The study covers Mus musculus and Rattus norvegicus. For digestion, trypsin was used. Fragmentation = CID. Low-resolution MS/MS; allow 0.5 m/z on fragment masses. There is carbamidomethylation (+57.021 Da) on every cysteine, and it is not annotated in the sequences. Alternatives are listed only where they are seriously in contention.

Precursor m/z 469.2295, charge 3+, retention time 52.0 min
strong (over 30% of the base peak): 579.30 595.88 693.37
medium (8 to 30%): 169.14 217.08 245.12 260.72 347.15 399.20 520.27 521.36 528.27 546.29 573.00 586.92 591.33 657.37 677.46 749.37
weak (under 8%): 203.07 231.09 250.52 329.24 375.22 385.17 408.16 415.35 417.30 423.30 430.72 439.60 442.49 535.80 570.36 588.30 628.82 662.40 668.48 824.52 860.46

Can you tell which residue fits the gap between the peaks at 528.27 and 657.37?
The two peaks differ by 129.10; this matches glutamate (E), residue mass 129.04.

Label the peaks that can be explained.
347.15,y3+ +LSK
591.33,y5+ +ED
662.40,y6+ +A
749.37,y7+ +S
375.22,y7++
588.30,y11++
231.09,b2+ +MV
528.27,b5+ +SPI
657.37,b6+ +E
408.16,b8++ +SA
586.92,b11++ +EDL
217.08,y2-NH3+
860.46,y8-H2O+
430.72,y8-H2O++
535.80,y10-H2O++
579.30,y11-H2O++
628.82,y12-H2O++
399.20,b8-H2O++
203.07,a2+

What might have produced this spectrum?
MVSPIESAEDLSK
Probability correct: 0.90
Other candidates: n/a

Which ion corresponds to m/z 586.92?
m/z 586.92 is identified as b11++, representing the first 11 residues (MVSPIESAEDL), charge 2+.

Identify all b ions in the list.
b2, b5, b6, b8 and b11.

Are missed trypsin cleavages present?
No missed sites.